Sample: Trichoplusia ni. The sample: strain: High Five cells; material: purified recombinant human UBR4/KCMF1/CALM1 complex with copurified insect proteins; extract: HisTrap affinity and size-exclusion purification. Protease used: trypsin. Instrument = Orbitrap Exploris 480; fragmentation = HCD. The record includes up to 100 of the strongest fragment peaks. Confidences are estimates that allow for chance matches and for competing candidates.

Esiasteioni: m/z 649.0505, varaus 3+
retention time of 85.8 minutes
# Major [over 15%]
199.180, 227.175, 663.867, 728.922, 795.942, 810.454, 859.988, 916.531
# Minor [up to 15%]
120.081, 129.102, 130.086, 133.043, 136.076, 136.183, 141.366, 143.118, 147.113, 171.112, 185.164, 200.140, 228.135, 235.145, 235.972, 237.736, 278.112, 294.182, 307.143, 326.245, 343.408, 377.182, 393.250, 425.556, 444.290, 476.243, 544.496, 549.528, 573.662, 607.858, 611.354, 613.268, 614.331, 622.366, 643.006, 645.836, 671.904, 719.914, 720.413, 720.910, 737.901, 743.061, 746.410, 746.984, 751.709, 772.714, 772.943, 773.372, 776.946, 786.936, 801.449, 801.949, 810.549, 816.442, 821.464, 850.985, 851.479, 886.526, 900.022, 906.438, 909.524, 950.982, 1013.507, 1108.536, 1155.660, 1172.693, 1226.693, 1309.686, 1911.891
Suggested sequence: LIVYNVAPIRRAADVFK (99%)
Modifications: none | Intensity explained: 76% | Cleavages seen: 10 of 16 | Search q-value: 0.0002 | From protein: Cohesin subunit SA-1 isoform X1 (LOC113498292, A0A7E5W0K6) | Location: 940-956 | Species: Trichoplusia ni | Residues whose order the peaks leave open: P8-D14
Explained peaks: 147.113 y1, 294.182 y2, 393.250 y3, 1172.693 y10, 622.366 y11 2+, 671.904 y12 2+, 728.922 y13 2+, 810.454 y14 2+, 859.988 y15 2+, 573.662 y15 3+, 916.531 y16 2+, 611.354 y16 3+, 227.175 b2, 326.245 b3, 776.946 b14 2+, 900.022 b16 2+, 129.102 y1-H2O, 130.086 y1-NH3, 1155.660 y10-NH3, 1226.693 y11-NH3, 719.914 y13-H2O 2+, 720.413 y13-NH3 2+, 801.449 y14-H2O 2+, 801.949 y14-NH3 2+, 850.985 y15-H2O 2+, 851.479 y15-NH3 2+, 199.180 a2, 143.118 VA-CO internal, 171.112 VA internal, 278.112 YN internal, 377.182 VYN internal, 120.081 F immonium, 136.076 Y immonium, 720.910 y13-NH3 2+ iso1